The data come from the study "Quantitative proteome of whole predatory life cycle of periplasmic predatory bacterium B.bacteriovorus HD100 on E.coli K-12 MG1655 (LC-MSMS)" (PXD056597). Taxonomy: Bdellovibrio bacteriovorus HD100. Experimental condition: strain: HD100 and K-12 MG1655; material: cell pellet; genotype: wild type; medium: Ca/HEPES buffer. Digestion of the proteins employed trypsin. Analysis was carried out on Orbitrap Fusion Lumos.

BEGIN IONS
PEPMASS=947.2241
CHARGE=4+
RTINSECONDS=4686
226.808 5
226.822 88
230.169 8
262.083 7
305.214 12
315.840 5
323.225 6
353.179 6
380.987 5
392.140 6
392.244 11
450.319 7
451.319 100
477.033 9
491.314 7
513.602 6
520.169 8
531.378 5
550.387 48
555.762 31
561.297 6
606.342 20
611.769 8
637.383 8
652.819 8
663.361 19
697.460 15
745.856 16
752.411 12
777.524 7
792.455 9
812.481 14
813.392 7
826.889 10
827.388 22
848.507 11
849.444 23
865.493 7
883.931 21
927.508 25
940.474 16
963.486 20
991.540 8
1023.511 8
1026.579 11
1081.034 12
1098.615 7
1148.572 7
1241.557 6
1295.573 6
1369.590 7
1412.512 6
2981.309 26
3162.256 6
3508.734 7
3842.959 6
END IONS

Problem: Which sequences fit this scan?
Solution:
- (tmtpro)-SVDGWNM(ox)EEPFK(tmtpro)DQADNTAVDDFVK(tmtpro) (secure, 99%)

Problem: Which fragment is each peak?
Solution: 451.319 [y1]; 550.387 [y2]; 927.508 [y5]; 849.444 [b5]; 606.342 [b3]; 963.486 [b6]; 663.361 [b4]; 697.460 [y3]; 812.481 [y4]; 305.214 [tag ion]; 392.244 [b1]; 1026.579 [y6]; 792.455 [PFK(tmtpro)D internal]; 520.169 [NM(ox)EE internal]; 491.314 [b2]